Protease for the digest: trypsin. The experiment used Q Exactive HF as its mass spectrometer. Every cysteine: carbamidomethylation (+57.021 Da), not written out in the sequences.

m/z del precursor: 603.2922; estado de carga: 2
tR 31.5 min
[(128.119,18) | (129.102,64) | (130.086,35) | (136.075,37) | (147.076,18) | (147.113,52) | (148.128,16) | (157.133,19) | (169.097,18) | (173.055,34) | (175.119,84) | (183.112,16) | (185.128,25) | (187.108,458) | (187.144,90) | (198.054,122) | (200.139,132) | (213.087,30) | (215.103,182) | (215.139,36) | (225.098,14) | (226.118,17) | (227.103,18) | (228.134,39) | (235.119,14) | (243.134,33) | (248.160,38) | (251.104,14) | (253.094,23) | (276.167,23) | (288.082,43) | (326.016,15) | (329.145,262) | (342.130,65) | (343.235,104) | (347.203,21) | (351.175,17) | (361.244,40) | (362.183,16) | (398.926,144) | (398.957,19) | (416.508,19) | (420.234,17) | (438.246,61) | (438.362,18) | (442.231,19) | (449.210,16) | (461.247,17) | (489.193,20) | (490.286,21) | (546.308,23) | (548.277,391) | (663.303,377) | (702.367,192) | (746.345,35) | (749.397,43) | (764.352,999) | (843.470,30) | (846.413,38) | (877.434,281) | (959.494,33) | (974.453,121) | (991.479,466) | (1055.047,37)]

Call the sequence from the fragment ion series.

The precursor ion (m/z 603.2922, charge 2+) has a neutral mass of 1204.570 Da.

y series, read from the C-terminus, starting from water plus a proton (19.018):
y1 175.119: +156.101 = R
y2 276.167: +101.048 = T
y3 347.203: +71.036 = A
y4 461.247: +114.044 = N
y5 548.277: +87.030 = S
y6 663.303: +115.026 = D
y7 764.352: +101.049 = T
y8 877.434: +113.082 = L/I
y9 991.479: +114.045 = N
From the end of the y ladder to the whole peptide (MH+): 214.10 = a gap that fits D + V (order open)

Beginning at a proton (1.007), read the b ions from the N-terminus:
b2 215.103: +214.096 = a gap that fits D + V (order open)
b3 329.145: +114.042 = N
b4 442.231: +113.086 = L/I

Putting the steps together: [gap 214.096]NLTDSNATR. This is not a full sequence. Mass does not tell L from I, so L stands for either.

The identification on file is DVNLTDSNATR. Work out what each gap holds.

DV accounts for the 214.096 gap (calc. 214.095).
The peptide's calculated mass is 1204.568 Da.

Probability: 0.99
Annotated peaks: 175.119 [y1]; 187.108 [a2]; 187.144 [int. LT-CO]; 200.139 [int. NL-CO]; 215.103 [b2]; 215.139 [int. LT]; 228.134 [int. NL]; 276.167 [y2]; 329.145 [b3]; 347.203 [y3]; 442.231 [b4]; 461.247 [y4]; 548.277 [y5]; 663.303 [y6]; 746.345 [y7-H2O]; 764.352 [y7]; 877.434 [y8]; 974.453 [y9-NH3]; 991.479 [y9]